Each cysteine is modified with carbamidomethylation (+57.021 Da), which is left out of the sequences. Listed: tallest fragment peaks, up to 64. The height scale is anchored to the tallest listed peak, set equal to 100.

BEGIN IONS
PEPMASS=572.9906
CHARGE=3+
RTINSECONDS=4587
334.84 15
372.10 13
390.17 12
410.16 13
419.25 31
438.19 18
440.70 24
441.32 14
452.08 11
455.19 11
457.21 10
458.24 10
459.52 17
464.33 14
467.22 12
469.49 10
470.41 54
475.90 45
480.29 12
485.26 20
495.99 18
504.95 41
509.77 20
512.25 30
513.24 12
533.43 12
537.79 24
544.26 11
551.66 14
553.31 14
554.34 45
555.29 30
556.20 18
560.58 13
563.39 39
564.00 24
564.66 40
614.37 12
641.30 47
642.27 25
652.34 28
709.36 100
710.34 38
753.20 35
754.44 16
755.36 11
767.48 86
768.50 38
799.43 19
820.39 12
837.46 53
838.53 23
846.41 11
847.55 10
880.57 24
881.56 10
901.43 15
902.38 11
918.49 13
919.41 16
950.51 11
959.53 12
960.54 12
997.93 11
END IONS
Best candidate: KVETLPVIQGDYNLK (prob. 99%)
Mods: none
Molecular formula: C78H129N19O24
Calculated mass: 1715.9458 Da
Precursor mass error: +2.4 ppm
Matched intensity: 45%
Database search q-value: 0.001
Protein match: acetate--CoA ligase (HNR31_000583, A0A7W0BWT8)
Organism: Thermaerobacillus caldiproteolyticus
Neutral mass: 1715.950 Da
Interpreted peaks: [(334.84, "b6(2+)"), (419.25, "y7(2+)"), (440.70, "b8(2+)"), (475.90, "y8(2+)"), (495.99, "b9-18(2+)"), (504.95, "b9(2+)"), (533.43, "b10(2+)"), (553.31, "b5-18"), (554.34, "b5-17"), (652.34, "y5"), (709.36, "y6"), (710.34, "y6 M+1"), (767.48, "b7"), (768.50, "b7 M+1"), (837.46, "y7"), (838.53, "y7 M+1"), (880.57, "b8"), (881.56, "b8 M+1"), (950.51, "y8")]

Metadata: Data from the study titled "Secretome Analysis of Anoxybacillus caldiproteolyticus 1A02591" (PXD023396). The sample originates from Thermaerobacillus caldiproteolyticus. Culture supernatant after 12 h at 55°C in casein medium; proteins precipitated with TCA/acetone, denatured in guanidine-HCl, reduced, alkylated, trypsin digested, ZipTip C18 desalted; LC-MS/MS on LTQ Orbitrap Elite. Sample conditions: strain: 1A02591; material: culture supernatant (secretome); medium: casein medium (0.3% casein, 0.2% yeast extract, artificial seawater, pH 7.5); time: 12 h growth at 55°C; extract: TCA/acetone precipitated proteins, trypsin digest; genome: JAEILW000000000. Proteolytic enzyme: trypsin. Run on LTQ Orbitrap Elite, fragmented with CID. Expect fragment mass errors of up to 0.5 m/z.